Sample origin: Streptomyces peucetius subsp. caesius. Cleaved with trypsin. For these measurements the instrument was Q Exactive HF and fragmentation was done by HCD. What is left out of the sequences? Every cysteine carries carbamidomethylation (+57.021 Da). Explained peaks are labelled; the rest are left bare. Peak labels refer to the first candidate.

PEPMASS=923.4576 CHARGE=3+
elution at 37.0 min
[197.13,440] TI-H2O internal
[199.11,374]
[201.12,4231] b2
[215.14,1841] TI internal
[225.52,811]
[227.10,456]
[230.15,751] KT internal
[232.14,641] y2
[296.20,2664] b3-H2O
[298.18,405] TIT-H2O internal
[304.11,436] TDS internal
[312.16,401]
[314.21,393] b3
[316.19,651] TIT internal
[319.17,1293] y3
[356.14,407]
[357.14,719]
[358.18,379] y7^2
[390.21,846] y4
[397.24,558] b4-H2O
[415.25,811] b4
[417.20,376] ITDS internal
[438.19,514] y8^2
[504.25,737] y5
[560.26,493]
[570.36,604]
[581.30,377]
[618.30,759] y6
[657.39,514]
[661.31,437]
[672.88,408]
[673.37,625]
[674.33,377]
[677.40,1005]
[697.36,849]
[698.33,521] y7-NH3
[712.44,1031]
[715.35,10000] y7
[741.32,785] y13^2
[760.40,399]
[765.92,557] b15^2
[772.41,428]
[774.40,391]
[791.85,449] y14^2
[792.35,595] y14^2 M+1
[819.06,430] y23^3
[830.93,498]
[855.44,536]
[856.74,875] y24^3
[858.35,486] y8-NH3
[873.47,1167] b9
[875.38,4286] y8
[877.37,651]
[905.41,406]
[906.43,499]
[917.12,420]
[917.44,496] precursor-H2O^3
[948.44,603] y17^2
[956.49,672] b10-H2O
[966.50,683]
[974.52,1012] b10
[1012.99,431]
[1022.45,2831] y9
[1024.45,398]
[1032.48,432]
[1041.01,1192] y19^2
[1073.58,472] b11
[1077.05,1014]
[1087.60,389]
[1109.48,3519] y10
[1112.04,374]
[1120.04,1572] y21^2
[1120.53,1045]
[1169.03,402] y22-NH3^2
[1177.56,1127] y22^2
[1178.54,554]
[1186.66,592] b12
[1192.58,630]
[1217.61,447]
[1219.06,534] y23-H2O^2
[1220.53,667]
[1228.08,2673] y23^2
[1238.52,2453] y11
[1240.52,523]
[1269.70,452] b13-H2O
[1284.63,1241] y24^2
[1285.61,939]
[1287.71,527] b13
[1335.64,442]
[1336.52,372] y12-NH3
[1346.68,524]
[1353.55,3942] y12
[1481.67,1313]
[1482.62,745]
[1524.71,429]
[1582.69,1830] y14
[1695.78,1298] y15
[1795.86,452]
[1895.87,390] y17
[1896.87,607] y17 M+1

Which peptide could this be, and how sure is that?
VTITDSAGKTVLTKDESFCPNNASGR
Confidence in the match: secure